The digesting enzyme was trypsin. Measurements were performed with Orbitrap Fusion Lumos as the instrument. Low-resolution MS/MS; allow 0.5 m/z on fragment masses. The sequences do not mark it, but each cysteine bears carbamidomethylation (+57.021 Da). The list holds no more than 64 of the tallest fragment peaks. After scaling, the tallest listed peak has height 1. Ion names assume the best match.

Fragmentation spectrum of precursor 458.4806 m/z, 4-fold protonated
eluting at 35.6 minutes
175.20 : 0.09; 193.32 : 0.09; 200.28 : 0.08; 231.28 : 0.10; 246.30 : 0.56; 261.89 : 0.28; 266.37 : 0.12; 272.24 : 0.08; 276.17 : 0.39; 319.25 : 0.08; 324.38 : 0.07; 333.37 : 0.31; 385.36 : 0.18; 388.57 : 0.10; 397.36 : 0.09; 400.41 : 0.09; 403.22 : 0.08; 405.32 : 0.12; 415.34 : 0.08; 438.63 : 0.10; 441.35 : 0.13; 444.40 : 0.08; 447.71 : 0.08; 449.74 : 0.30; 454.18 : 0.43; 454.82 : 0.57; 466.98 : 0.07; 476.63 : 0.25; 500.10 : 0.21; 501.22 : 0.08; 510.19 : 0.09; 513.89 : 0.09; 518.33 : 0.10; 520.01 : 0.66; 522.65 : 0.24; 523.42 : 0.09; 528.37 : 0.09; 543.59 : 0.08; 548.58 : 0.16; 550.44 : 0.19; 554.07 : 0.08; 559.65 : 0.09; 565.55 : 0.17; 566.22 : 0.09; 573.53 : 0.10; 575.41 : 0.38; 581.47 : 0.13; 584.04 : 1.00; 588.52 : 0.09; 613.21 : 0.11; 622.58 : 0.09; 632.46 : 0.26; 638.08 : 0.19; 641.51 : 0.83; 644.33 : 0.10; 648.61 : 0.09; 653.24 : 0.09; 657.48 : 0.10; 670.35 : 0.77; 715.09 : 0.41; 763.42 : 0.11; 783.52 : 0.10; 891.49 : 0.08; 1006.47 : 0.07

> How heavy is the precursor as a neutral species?
First m/z − 1.00728, then × 4: 1829.893 Da.

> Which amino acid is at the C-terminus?
R, that is, arginine.

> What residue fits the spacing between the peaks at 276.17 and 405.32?
A gap of 129.15 fits glutamate (E), residue mass 129.04.

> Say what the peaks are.
175.20 -> y1, 266.37 -> b2, 276.17 -> y2, 324.38 -> b5-H2O++, 333.37 -> b5++, 385.36 -> b3-H2O, 397.36 -> b6++, 403.22 -> b3, 405.32 -> y3, 454.18 -> p-H2O++++, 476.63 -> y7++ or b11+++, 518.33 -> y4, 520.01 -> y8++, 522.65 -> b8++ or y12+++, 550.44 -> b4, 565.55 -> y13+++, 584.04 -> y9++, 632.46 -> y5, 641.51 -> y10++, 657.48 -> b10++, 715.09 -> y11++, 783.52 -> y12++

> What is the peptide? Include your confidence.
#1 HKHFDQSYRNIETR (high)

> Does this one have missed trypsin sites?
n = 2; after K2 and R9.

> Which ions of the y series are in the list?
y1, y2, y3, y4, y5, y8, y9, y10, y11, y12 and y13.

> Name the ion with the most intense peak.
The ion at m/z 584.04 is y9++, corresponding to the last 9 residues (QSYRNIETR), charge 2+.